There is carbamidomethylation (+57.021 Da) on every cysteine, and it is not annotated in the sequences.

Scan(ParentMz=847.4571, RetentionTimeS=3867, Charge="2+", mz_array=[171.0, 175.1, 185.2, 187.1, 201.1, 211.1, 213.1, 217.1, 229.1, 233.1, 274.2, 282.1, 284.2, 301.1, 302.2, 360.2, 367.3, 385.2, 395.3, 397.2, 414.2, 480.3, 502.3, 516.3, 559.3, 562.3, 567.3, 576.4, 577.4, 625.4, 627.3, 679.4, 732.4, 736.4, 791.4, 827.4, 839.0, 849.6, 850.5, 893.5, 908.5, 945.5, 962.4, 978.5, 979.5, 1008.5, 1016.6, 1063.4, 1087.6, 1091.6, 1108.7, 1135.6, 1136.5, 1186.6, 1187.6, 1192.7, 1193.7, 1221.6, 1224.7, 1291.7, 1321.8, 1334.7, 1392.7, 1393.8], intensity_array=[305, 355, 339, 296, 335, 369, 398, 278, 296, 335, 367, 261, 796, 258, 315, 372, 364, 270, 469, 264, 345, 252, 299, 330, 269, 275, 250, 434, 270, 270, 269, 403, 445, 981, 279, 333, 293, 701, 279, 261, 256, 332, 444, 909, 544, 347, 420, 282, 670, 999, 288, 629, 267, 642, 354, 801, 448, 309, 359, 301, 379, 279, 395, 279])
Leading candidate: STIAETLEIGYLVER
Confidence: firm
Chemical formula: C75H124N18O26 | Calculated monoisotopic mass: 1692.8934 Da | Precursor mass error: +3.7 ppm | Bond coverage: 11 of 14 | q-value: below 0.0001 | Source protein: Multifunctional fusion protein (rpo1C, A9A460) | Location: 398-412 | Organism: Nitrosopumilus maritimus | Precursor neutral mass: 1692.900 Da
Annotation:
- y9, 1091.6
- y6, 736.4
- y8, 978.5
- y10, 1192.7
- b3-H2O, 284.2
- y7, 849.6
- y8 iso1, 979.5
- y10 iso1, 1193.7
- y5, 679.4
- y12, 1392.7
- y11, 1321.8
- a3, 274.2
- y1, 175.1
- b8-H2O, 827.4
- y4, 516.3
- b3, 302.2
- b2-H2O, 171.0
- b12, 1291.7
- b5, 502.3
- y7 iso1, 850.5
- y12 iso1, 1393.8
- y3-H2O, 385.2

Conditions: The sample material stems from Nitrosopumilus maritimus SCM1. Conditions of this sample: strain: SCM1; material: whole cells; medium: trace metal clean medium with 1 mM ammonia. Digestion was done with trypsin. The instrument in this experiment was Orbitrap Fusion. The fragment scans are low resolution (about ±0.5 m/z).